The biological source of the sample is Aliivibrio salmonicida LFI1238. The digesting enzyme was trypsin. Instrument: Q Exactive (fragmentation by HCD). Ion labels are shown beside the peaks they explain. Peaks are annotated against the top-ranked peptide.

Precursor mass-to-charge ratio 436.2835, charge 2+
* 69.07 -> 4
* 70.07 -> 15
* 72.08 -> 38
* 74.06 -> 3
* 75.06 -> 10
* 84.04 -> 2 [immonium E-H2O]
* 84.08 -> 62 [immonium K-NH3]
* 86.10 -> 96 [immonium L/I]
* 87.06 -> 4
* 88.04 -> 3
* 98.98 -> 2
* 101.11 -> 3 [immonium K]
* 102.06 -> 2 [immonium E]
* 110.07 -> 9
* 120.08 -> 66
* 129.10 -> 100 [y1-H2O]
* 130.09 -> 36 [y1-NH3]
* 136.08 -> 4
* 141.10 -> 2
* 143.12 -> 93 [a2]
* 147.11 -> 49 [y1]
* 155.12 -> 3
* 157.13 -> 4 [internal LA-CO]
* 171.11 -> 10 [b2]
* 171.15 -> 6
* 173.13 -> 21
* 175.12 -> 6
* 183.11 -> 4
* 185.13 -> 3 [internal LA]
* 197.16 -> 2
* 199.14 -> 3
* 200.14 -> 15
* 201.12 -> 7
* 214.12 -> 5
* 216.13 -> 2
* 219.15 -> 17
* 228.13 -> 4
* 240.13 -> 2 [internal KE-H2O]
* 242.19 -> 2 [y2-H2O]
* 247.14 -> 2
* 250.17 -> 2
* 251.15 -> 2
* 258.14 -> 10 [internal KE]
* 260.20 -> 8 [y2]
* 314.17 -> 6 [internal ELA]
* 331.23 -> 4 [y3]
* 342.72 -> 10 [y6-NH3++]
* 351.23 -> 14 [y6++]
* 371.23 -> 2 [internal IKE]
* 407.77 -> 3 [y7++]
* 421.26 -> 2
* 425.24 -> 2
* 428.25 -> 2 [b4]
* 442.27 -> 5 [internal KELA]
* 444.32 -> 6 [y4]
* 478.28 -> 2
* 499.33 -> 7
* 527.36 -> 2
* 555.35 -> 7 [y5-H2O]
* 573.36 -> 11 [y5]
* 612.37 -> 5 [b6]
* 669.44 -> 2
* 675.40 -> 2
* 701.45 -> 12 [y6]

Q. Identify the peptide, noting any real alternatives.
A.
  GIKELAIK: 99%